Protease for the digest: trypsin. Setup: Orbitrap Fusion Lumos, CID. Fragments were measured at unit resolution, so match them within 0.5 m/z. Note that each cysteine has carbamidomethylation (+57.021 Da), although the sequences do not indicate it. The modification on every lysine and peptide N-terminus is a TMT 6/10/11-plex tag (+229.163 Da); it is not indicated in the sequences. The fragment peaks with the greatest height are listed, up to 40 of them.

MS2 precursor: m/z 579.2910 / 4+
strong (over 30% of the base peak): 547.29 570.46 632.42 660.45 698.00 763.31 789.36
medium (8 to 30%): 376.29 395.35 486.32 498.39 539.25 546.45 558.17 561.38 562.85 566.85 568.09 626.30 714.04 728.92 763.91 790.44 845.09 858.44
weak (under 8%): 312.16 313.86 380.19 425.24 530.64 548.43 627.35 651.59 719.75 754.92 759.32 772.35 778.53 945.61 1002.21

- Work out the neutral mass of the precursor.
  2313.135 Da, the result of (m/z minus 1.00728) times 4.

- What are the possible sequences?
  GVTSNAVHPGNMMYSNIHR
Assignment confidence: almost certain, 99%

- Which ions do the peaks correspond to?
  y2+	312.16
y5++	313.86
y6++	395.35
y3+	425.24
y12+++	486.32
b8++	498.39
y4+	539.25
b9++	547.29
y5+	626.30
y5+ iso1	627.35
b11++	632.42
y11++	660.45
b12++	698.00
b18+++	714.04
y12-H2O++	719.75
y12++	728.92
b6+	759.32
b13++	763.31
y6-NH3+	772.35
y13++	778.53
y6+	789.36
y6+ iso1	790.44
b14++	845.09
b7+	858.44
b16++	945.61
b17++	1002.21

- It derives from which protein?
  WW domain-containing oxidoreductase (WWOX, Q9NZC7), residues 315 to 333.

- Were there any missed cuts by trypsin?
  Count: 0.